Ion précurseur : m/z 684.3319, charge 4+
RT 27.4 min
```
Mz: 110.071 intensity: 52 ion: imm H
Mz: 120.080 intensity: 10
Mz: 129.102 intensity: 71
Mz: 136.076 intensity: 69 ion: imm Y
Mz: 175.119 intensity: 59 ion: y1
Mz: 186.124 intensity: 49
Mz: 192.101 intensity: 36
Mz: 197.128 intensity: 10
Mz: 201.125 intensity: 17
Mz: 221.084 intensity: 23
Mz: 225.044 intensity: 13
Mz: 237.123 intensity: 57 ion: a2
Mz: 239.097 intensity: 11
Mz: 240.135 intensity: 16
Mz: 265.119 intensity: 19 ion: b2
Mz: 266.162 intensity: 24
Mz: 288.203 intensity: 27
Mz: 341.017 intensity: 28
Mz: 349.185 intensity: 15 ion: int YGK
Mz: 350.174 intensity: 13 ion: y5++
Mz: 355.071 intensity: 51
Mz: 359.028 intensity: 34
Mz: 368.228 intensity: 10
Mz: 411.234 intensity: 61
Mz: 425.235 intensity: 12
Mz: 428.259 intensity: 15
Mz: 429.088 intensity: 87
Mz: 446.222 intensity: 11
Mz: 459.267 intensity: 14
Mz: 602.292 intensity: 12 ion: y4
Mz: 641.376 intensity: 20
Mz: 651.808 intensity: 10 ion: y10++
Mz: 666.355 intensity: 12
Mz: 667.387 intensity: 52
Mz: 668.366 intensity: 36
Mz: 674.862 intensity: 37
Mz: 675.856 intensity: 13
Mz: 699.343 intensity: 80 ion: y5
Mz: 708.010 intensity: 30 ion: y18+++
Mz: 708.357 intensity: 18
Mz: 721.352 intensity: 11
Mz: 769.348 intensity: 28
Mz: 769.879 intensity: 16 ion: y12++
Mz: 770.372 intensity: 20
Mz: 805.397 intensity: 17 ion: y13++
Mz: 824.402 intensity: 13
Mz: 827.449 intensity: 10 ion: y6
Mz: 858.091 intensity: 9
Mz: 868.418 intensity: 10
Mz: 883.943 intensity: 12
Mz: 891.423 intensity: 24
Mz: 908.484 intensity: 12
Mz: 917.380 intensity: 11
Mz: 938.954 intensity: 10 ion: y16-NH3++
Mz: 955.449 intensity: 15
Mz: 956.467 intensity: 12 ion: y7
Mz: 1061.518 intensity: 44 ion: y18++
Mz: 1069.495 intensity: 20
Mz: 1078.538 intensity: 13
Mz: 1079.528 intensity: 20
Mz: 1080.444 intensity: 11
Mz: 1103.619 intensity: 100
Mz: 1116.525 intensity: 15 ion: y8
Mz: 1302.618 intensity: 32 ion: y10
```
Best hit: YTYGKPMQGVAHVSVC(+57.02)Q(+0.98)KPYTYR (0.99)
Elemental formula: C123H184N32O35S2; Theoretical neutral mass: 2733.3043 Da; Mass error: -2.1 ppm; Cleavages seen: 11 of 22; Neutral mass: 2733.298 Da; Residues whose order the peaks leave open: Y1-T2, Y3-K5, P6-V10, H12-V13, S14-V15, Y20-Y22

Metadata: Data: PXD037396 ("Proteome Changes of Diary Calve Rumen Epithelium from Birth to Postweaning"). This sample is of Bos taurus origin. Conditions of this sample: strain: Holstein; material: rumen epithelium. Protein digestion was performed with trypsin. Spectra were acquired by HCD fragmentation; the instrument was Q Exactive HF.